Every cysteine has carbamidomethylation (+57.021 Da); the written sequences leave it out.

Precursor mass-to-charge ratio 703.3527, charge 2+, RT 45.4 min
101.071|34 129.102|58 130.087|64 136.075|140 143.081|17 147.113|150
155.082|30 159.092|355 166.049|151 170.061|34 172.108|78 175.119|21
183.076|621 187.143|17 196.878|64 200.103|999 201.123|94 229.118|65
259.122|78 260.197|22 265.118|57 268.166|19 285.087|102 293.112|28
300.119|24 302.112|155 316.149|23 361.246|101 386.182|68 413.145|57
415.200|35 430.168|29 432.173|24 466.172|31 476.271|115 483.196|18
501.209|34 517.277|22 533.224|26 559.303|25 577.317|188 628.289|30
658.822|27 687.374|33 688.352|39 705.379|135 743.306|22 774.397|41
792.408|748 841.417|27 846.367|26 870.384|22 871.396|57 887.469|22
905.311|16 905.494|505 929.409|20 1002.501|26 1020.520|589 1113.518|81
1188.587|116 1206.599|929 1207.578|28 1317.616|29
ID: AQWDLSQTN[Deamidated]TIK
Certainty: 99%
Formula: C61H96N16O22; Calculated mass: 1404.6885 Da; Error: +1.7 ppm; Cleavages seen: 10 of 11; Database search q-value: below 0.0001; Protein match: Yeast cell wall synthesis Kre9/Knh1-like N-terminal domain-containing protein (SMACR_01108, A0A8S8ZQT2); Measured neutral mass: 1404.691 Da; Order taken from the database: A1-Q2
Ion assignments:
  101.071 imm. Q
  129.102 y(1)-H2O
  130.087 y(1)-NH3
  147.113 y(1)
  159.092 imm. W
  172.108 a(2)
  183.076 b(2)-NH3
  200.103 b(2)
  201.123 internal LS
  229.118 internal DL
  260.197 y(2)
  302.112 internal WD
  316.149 internal DLS
  361.246 y(3)
  386.182 b(3)
  415.200 internal WDL
  432.173 internal SQTN[Deamidated]
  476.271 y(4)
  483.196 b(4)-H2O
  501.209 b(4)
  559.303 y(5)-H2O
  577.317 y(5)
  658.822 y(11)-H2O++
  687.374 y(6)-H2O
  688.352 y(6)-NH3
  705.379 y(6)
  774.397 y(7)-H2O
  792.408 y(7)
  905.494 y(8)
  1002.501 y(9)-H2O
  1020.520 y(9)
  1188.587 y(10)-H2O
  1206.599 y(10)

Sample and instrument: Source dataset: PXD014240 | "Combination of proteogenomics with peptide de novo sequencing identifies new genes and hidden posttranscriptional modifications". Source organism: Sordaria macrospora. Conditions of this sample: strain: R19027 (wild type); genotype: wild type; genome: PRJNA391581; material: mycelium; time: 7 days; medium: BMM liquid medium; method: trypsin digestion, pH 8. Proteolysis: trypsin.